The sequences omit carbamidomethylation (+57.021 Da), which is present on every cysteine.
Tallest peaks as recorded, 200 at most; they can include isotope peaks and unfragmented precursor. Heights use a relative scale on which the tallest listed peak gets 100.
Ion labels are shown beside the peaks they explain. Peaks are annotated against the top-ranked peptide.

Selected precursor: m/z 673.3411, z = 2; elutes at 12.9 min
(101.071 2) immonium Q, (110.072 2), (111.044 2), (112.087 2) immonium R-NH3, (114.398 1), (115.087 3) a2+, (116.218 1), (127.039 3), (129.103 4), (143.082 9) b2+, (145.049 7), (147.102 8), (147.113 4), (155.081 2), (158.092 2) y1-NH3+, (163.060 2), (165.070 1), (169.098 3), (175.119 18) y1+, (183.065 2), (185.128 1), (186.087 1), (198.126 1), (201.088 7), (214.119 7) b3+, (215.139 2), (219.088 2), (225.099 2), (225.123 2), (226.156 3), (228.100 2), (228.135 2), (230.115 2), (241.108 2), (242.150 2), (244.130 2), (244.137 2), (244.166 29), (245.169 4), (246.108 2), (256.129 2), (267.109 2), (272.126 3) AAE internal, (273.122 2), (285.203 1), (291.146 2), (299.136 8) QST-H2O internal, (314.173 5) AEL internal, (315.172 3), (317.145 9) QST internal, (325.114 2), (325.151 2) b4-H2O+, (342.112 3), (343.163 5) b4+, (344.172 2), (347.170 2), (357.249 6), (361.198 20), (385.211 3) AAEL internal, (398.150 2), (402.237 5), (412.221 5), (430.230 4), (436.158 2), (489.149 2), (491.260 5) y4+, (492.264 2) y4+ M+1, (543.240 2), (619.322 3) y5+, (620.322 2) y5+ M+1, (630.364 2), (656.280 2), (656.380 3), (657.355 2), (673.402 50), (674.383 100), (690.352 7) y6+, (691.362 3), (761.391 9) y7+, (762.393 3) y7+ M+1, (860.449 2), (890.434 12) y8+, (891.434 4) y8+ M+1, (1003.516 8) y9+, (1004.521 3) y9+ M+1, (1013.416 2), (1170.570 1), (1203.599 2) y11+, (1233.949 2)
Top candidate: AAAELEAAQSTQR (0.99)
Modified residues: none; Molecular formula: C54H92N18O22; Calculated monoisotopic mass: 1344.6634 Da; Precursor error: +3.2 ppm; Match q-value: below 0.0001; Protein: Uncharacterized protein (CHLRE_03g159000v5, A0A2K3DW89); Protein positions: 1739-1751; Protein's organism: Chlamydomonas reinhardtii; Order not fixed by the main ion series: S10-Q12

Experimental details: The biological material was derived from Chlamydomonas reinhardtii. Recorded for this sample: strain: 21gr (CC-1690, mt+); genotype: wild type; material: cilia. Enzyme: trypsin. These are HCD spectra acquired on Q Exactive HF.